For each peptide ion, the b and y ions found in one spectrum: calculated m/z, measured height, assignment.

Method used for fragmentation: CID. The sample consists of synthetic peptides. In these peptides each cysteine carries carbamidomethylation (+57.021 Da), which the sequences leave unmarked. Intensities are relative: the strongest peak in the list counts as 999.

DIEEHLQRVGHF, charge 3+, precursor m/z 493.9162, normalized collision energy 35
626.315 : 999 y10++
657.831 : 509 b11++
615.336 : 370 y5
166.086 : 270 y1
561.794 : 220 y9++
433.206 : 120 b7++
459.235 : 120 y4
229.118 : 90 b2
743.395 : 80 y6
372.201 : 60 y6++
428.743 : 60 y7++
624.262 : 50 b5
560.791 : 40 b9++
589.302 : 40 b10++
230.121 : 30 y4++
358.161 : 30 b3
360.167 : 30 y3
487.203 : 30 b4
497.272 : 30 y8++
303.145 : 20 y2
369.177 : 20 b6++
511.257 : 20 b8++
682.857 : 20 y11++
856.479 : 20 y7
312.635 : 10 b5++
737.346 : 10 b6

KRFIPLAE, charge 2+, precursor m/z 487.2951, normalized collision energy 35
413.769 : 999 b7++
545.356 : 460 b4
429.234 : 440 y4
755.493 : 390 b6
826.530 : 210 b7
219.098 : 190 y2
378.250 : 190 b6++
423.248 : 80 y7++
148.060 : 70 y1
642.409 : 30 b5
285.203 : 20 b2
321.708 : 10 b5++
542.318 : 10 y5
845.488 : 10 y7

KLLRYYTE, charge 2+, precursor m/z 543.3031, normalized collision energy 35
957.504 : 999 y7
844.420 : 979 y6
469.777 : 909 b7++
837.498 : 509 b6
249.108 : 320 y2
511.371 : 230 b4
479.256 : 210 y7++
412.171 : 190 y3
731.336 : 190 y5
419.253 : 150 b6++
938.546 : 140 b7
674.435 : 110 b5
242.186 : 90 b2
337.721 : 50 b5++
355.270 : 50 b3
256.189 : 20 b4++
366.172 : 20 y5++
422.714 : 20 y6++
575.235 : 20 y4

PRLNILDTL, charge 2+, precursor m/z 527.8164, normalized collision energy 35
462.269 : 999 b8++
822.483 : 470 b7
707.456 : 460 b6
594.372 : 260 b5
233.150 : 230 y2
411.745 : 230 b7++
923.531 : 100 b8
348.177 : 80 y3
461.261 : 70 y4
481.288 : 40 b4
254.161 : 30 b2
354.232 : 20 b6++
574.345 : 20 y5
801.472 : 20 y7
367.245 : 10 b3

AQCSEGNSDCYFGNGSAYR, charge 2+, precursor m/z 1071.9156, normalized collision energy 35
724.337 : 999 y7
871.406 : 579 y8
972.368 : 509 y17++
1194.500 : 370 y10
1567.623 : 360 y14
1396.559 : 330 y12
1034.469 : 300 y9
1309.527 : 270 y11
553.273 : 260 y5
1419.494 : 230 b12
949.332 : 160 b9
1272.426 : 160 b11
667.316 : 140 y6
1590.558 : 130 b14
1783.698 : 130 y16
1510.602 : 110 y13
409.219 : 80 y3
576.208 : 80 b5
496.251 : 70 y4
747.273 : 70 b7
1036.397 : 70 y18++
1696.666 : 70 y15
834.305 : 60 b8
338.182 : 50 y2
360.134 : 50 b3
1968.712 : 50 b18
1109.362 : 40 b10
1476.516 : 40 b13
1805.649 : 40 b17
1943.728 : 40 y17
848.836 : 30 y15++
1647.580 : 30 b15
1734.612 : 30 b16
633.230 : 20 b6
784.315 : 10 y14++

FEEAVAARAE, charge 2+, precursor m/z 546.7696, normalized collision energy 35
517.273 : 999 y5
576.266 : 440 b5
446.236 : 430 y4
816.421 : 430 y8
616.341 : 360 y6
277.118 : 280 b2
647.304 : 280 b6
477.198 : 270 b4
375.199 : 260 y3
874.442 : 250 b8
687.378 : 220 y7
473.235 : 170 y9++
718.341 : 160 b7
406.161 : 140 b3
945.464 : 140 y9
437.725 : 110 b8++
219.098 : 100 y2
408.714 : 30 y8++
259.140 : 20 y5++